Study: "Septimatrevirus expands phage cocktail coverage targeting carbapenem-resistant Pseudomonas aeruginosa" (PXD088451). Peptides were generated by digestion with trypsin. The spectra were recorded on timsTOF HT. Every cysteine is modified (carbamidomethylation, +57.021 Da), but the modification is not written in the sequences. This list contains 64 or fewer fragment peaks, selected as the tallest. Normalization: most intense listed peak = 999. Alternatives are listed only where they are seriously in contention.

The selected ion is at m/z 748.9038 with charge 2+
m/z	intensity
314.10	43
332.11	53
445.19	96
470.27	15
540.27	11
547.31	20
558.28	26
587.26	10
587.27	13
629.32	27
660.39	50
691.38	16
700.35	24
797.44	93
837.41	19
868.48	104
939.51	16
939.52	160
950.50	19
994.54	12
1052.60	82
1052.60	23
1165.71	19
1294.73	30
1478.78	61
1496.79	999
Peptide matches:
1) DSELIAAHLQMLR (prob. 99%)
Modifications: none | Monoisotopic mass: 1495.7817 Da | Share of listed intensity explained: 90% | Measured neutral mass: 1495.793 Da
Annotated peaks: 314.10 [b3-18], 332.11 [b3], 445.19 [b4], 470.27 [y8^2], 540.27 [b5-18], 547.31 [y4], 558.28 [b5], 629.32 [b6], 660.39 [y5], 691.38 [y12^2], 700.35 [b7], 797.44 [y6], 837.41 [b8], 868.48 [y7], 939.52 [y8], 950.50 [b9], 1052.60 [y9], 1294.73 [y11], 1496.79 [prec]